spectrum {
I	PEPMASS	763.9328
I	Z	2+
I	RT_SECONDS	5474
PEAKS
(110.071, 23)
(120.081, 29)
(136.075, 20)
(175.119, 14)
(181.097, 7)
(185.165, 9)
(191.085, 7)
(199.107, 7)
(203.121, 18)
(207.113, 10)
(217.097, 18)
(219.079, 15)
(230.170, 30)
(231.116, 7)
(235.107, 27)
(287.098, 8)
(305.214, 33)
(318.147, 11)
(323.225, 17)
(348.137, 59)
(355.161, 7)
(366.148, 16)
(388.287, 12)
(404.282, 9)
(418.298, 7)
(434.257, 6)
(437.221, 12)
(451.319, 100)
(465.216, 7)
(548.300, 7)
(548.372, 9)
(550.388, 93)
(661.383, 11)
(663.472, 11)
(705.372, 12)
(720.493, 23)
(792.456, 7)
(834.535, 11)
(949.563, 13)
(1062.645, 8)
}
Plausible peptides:
  FSMVIDNGIVK(+304.21) (99%)
Formula: C63[13C]7H116N14[15N]2O19S
Theoretical neutral mass: 1525.8499 Da
Error: +0.8 ppm
Explained intensity: 72%
Cleavages seen: 9 of 10
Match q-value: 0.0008
Organism: Mus musculus
Precursor neutral mass: 1525.851 Da
Peak labels: 120.081 is immonium F; 191.085 is int. SM-CO; 203.121 is int. MV-CO; 207.113 is a2; 217.097 is b2-H2O; 219.079 is int. SM; 231.116 is int. MV; 235.107 is b2; 287.098 is int. DNG; 305.214 is intact tag; 318.147 is int. SMV; 348.137 is b3-H2O; 366.148 is b3; 437.221 is a4; 451.319 is y1; 465.216 is b4; 550.388 is y2; 663.472 is y3; 720.493 is y4; 834.535 is y5; 949.563 is y6; 1062.645 is y7

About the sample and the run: The sample originates from Mus musculus. Enzymatic digestion was performed using trypsin. The mass spectrometer was Orbitrap Fusion Lumos.